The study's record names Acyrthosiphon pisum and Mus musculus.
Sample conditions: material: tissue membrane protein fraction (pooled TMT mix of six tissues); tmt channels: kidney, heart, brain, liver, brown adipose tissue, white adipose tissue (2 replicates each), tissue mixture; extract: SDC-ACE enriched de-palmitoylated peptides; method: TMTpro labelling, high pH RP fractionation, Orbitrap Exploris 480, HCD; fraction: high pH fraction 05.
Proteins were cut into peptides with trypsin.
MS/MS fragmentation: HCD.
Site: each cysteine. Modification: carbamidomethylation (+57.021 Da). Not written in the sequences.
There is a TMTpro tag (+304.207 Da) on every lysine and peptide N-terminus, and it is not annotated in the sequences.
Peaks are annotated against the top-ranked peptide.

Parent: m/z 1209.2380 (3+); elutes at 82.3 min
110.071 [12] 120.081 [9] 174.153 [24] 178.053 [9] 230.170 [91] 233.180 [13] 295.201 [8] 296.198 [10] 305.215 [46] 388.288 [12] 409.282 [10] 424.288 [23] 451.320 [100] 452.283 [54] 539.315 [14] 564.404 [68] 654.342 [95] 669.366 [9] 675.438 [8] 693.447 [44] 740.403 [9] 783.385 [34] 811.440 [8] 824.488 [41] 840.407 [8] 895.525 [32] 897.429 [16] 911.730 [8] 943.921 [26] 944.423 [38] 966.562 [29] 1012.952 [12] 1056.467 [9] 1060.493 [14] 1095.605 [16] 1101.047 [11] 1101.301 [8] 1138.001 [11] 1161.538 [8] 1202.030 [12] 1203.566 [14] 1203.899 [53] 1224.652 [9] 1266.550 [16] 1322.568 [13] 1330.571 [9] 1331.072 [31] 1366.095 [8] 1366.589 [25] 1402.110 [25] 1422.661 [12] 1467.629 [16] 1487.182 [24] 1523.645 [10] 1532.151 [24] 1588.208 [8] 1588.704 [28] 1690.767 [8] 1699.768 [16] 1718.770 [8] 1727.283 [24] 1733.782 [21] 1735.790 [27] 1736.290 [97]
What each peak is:
y1+	451.320
y2+	564.404
y3+	693.447
y4+	824.488
y5+	895.525
y6+	966.562
y7+	1095.605
y8+	1224.652
b1+	452.283
b2+	539.315
b3+	654.342
b4+	783.385
b5+	840.407
b6+	897.429
b7+	1060.493
b8+	1161.538
b13++	943.921
b19++	1330.571
b20++	1366.095
y3-H2O+	675.438
a1+	424.288
prec-NH3+++	1203.566
Imm-H	110.071
Imm-F	120.081
whole tag	305.215
b13++ iso1	944.423
prec-NH3+++ iso1	1203.899
Best hit: FSDEGGYTCFFRDHSYQEEAAMELK - almost certain
Modified residues: only the fixed ones; Matched intensity: 54%; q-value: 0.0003; Protein: Myelin-oligodendrocyte glycoprotein (Mog, Q61885); Residues: 118-142; Protein's organism: Mus musculus; Observed mass: 3624.692 Da; Order taken from the database: C9-D13, H14-Q17